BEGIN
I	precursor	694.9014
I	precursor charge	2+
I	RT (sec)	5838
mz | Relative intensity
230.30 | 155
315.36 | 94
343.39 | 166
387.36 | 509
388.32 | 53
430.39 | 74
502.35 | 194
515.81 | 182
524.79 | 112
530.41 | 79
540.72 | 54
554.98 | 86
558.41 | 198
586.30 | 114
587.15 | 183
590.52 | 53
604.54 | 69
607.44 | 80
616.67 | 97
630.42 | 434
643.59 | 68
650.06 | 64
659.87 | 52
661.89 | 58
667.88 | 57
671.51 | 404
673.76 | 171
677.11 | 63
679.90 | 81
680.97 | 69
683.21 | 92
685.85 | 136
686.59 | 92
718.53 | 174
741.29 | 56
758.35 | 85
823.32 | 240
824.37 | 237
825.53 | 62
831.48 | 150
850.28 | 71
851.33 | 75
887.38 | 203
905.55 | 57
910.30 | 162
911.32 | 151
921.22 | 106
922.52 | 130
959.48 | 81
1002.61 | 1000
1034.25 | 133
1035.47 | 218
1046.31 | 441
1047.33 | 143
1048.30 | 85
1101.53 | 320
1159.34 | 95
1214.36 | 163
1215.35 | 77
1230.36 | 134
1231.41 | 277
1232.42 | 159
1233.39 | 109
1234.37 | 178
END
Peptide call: (tmt)-LSQISEDVIR (prob. 0.99)
Modified residues: a TMT 6/10/11-plex tag on the N-terminus
Chemical formula: C57[13C]4H106N15[15N]O20
Theoretical neutral mass: 1387.7874 Da
Error: +0.6 ppm
Bond coverage: 8 of 9
Protein: SLIT-ROBO Rho GTPase-activating protein 3 (SRGAP3, O43295)
Position in protein: 128-137
Organism: Homo sapiens
Precursor neutral mass: 1387.788 Da
Order taken from the database: I9-R10
Interpreted peaks: y3 +VIR = 387.36; y4 +D = 502.35; y6 +SE = 718.53; y7 +I = 831.48; y8 +Q = 959.48; y9 +S = 1046.31; b1 +(tmt)-L = 343.39; b2 +S = 430.39; b3 +Q = 558.41; b4 +I = 671.51; b5 +S = 758.35; b6 +E = 887.38; b7 +D = 1002.61; b8 +V = 1101.53; a1 = 315.36; a3 = 530.41; a4 = 643.59; precursor-H2O++ = 685.85; y3 isotope = 388.32; y9 isotope = 1047.33

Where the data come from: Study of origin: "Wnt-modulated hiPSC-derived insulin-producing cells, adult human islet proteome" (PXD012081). Derived from Homo sapiens. Experimental condition: run type: fraction series; material: hiPSC-derived pancreatic endocrine cells and adult pancreatic islets (mixed in TMT pool); extract: basic pH reversed-phase peptide fraction. Protease for the digest: trypsin. The instrument in this experiment was Orbitrap Fusion; ions were fragmented by CID. Fragment tolerance: 0.5 m/z.